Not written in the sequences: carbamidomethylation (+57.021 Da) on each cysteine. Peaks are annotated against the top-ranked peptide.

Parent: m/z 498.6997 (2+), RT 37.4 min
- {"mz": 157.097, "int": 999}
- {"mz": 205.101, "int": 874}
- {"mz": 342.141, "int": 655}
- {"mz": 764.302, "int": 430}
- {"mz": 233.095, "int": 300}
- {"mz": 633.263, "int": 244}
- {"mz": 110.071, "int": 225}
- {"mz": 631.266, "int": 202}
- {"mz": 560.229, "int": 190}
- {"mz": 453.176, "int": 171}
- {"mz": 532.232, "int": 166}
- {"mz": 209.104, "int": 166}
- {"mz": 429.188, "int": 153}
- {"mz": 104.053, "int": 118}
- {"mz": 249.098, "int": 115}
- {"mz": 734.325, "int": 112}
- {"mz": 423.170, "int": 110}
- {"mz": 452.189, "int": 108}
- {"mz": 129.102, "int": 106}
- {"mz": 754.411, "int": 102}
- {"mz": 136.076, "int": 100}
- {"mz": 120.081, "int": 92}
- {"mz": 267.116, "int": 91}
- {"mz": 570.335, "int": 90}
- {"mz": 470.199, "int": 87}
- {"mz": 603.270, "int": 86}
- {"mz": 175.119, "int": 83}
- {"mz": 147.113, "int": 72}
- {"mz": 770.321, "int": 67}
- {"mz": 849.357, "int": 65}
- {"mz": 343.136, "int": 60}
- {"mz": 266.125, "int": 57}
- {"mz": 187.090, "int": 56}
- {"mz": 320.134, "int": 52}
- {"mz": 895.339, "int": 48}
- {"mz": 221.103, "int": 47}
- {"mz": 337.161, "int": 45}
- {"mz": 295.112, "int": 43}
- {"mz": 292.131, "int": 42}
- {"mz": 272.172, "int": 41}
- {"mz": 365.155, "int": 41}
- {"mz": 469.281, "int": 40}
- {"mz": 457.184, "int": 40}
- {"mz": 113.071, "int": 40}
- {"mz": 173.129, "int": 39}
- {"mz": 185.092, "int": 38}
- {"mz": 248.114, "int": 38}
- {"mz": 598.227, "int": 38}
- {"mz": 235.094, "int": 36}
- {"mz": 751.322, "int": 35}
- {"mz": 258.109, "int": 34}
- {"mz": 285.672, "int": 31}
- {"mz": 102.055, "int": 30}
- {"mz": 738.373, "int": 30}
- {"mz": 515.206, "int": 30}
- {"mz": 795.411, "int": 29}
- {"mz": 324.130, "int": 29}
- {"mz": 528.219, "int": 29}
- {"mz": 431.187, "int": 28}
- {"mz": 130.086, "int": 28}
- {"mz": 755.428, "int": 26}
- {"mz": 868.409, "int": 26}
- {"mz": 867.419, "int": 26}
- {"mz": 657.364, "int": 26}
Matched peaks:
342.14 y_3 +HAD
470.20 y_4 +Q
633.26 y_5 +Y
764.30 y_6 +M
895.34 y_7 +M
233.10 b_2 +TM
324.13 y_3-H2O
452.19 y_4-H2O
453.18 y_4-NH3
205.10 a_2
209.10 internal-HA
266.13 internal-QH
267.12 internal-MY-CO
292.13 internal-YQ
295.11 internal-MY
337.16 internal-QHA
423.17 internal-MYQ
429.19 internal-YQH
560.23 internal-MYQH
104.05 immonium M
110.07 immonium H
136.08 immonium Y
Rank 1: TMMYQHAD (confidence 0.99)
Molecular formula: C41H61N11O14S2 | Theoretical neutral mass: 995.3841 Da | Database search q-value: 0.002 | Termini: one end was not made by the enzyme

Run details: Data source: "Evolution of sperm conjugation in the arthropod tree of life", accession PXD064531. Sample conditions: organism: Cuerna striata; material: spermatostyles (pooled from several males); extract: SDS-PAGE gel slice, in-gel tryptic digest; fraction: gel slice 3. The protease here was trypsin. MS used: Orbitrap Fusion Lumos.